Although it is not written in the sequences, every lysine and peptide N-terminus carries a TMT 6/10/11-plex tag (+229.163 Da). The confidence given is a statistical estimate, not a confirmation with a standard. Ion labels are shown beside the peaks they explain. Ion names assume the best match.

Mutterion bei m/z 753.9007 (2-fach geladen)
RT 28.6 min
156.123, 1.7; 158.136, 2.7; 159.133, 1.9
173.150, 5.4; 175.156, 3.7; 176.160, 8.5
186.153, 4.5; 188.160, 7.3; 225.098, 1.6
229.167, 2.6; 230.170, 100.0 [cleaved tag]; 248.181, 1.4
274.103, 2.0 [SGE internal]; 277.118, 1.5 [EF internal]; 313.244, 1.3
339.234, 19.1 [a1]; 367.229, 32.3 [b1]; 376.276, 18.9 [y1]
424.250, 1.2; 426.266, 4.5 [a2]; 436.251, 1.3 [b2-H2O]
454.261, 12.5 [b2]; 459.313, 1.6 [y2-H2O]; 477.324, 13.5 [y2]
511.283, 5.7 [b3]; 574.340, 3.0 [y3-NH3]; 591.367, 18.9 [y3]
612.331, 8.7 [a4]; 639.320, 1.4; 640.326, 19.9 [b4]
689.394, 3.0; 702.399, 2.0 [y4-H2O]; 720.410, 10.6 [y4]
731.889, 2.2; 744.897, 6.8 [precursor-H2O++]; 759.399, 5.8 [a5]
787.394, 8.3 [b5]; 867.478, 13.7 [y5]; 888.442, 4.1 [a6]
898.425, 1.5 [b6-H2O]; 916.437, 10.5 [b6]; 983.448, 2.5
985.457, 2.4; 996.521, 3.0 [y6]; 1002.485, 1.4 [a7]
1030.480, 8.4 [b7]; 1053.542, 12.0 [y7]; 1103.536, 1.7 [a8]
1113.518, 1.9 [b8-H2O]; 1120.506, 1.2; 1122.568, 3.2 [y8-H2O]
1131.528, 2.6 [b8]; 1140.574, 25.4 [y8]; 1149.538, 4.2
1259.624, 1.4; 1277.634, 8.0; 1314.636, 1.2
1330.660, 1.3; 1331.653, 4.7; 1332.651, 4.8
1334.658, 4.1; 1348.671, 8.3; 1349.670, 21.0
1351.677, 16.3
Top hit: HSGEFENTK
Confidence: 0.99
Next best: nothing close
Monoisotopic mass: 1505.7880 Da; Bonds covered: 8 of 8; Species: Drosophila melanogaster

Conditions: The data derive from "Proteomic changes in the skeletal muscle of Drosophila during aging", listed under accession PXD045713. Source species: Drosophila melanogaster. The study asks how the skeletal muscle proteome of Drosophila changes with age, as part of work on the ubiquitin-conjugating enzyme UBE2D/eff in proteostasis. Thoraces from young (1-week) and old (8-week) male w1118 flies (5 biological replicates each) were TMT-labelled, pooled and fractionated, so every run holds all samples. Sample conditions: run type: fraction series; strain: w1118; material: thorax (skeletal muscle), male; mixed conditions: age 1 week and 8 weeks; fraction: 6. Peptides were produced with trypsin as the protease. These are HCD spectra acquired on Orbitrap Fusion.